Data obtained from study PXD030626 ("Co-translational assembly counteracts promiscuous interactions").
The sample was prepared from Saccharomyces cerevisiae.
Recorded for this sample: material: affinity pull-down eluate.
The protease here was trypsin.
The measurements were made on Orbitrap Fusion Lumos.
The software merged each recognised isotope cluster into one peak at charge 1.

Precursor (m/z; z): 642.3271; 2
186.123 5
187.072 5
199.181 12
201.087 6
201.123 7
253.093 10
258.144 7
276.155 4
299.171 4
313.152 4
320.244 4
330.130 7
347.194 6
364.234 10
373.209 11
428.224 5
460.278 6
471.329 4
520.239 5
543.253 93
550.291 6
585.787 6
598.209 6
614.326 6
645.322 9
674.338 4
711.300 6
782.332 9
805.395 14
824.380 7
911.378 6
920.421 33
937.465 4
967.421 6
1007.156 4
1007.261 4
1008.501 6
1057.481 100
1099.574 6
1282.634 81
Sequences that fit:
1. LIHDSEELAEK (high, 99%)
PTMs: none
Molecular formula: C55H90N14O21
Monoisotopic mass: 1282.6405 Da
Share of listed intensity explained: 44%
Bonds covered: 7 of 10
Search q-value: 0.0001
Order not fixed by the main ion series: S5-E7, E10-K11
Peak labels:
y(9) 1057.481
y(8) 920.421
y(7) 805.395
a(2) 199.181
b(3) 364.234
int(HD) 253.093
y(2)-H2O 258.144
b(7) 824.380
y(10)++ 585.787
int(AE) 201.087
y(3) 347.194
b(9) 1008.501
y(4) 460.278
y(9)-H2O++ 520.239
b(8) 937.465
y(2) 276.155